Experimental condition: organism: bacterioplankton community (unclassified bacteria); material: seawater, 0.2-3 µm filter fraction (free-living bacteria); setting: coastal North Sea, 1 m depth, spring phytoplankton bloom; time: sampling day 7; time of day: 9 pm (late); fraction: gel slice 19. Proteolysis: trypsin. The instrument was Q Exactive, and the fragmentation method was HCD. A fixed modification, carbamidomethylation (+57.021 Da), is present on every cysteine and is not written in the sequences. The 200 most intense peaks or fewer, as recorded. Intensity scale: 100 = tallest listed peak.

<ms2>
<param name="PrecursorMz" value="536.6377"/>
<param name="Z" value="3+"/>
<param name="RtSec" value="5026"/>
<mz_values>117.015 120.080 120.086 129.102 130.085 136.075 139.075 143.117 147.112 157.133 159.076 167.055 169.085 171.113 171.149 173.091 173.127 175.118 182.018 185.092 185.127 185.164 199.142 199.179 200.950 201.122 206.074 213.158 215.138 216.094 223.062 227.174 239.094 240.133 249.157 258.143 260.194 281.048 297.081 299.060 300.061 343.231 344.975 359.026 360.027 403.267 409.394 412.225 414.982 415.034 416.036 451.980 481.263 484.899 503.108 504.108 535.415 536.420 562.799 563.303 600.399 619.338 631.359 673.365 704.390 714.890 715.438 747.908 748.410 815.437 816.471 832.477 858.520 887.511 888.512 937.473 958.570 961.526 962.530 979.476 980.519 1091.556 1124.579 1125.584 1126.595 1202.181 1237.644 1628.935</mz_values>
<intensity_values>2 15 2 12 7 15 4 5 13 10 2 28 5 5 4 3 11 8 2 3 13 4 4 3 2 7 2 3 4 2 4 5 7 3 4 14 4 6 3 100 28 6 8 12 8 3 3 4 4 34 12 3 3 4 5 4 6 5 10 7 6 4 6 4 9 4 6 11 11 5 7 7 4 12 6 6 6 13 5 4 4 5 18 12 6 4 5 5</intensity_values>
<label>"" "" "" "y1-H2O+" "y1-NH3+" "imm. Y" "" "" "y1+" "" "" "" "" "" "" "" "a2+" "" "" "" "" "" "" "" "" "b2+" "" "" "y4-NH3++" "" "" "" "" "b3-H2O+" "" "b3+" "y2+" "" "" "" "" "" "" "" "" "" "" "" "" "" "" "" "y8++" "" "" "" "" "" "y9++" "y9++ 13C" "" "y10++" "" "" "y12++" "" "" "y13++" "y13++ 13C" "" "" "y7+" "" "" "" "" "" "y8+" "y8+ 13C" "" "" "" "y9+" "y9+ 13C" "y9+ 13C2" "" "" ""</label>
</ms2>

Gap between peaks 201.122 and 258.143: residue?
It works out to 57.021, which fits glycine (G) (residue mass 57.021).

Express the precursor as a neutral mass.
Multiplying (m/z − 1.00728) by 3 gives a neutral mass of 1606.891 Da.

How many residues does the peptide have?
It has 14 residues.

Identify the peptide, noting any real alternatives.
ISGLIYEETRSVLK 99%

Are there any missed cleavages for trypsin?
Cleavage did not occur after R10; the total is 1.

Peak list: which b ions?
b2 and b3.

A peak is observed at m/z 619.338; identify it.
m/z 619.338 = y10++; the last 10 residues (IYEETRSVLK), charge 2+.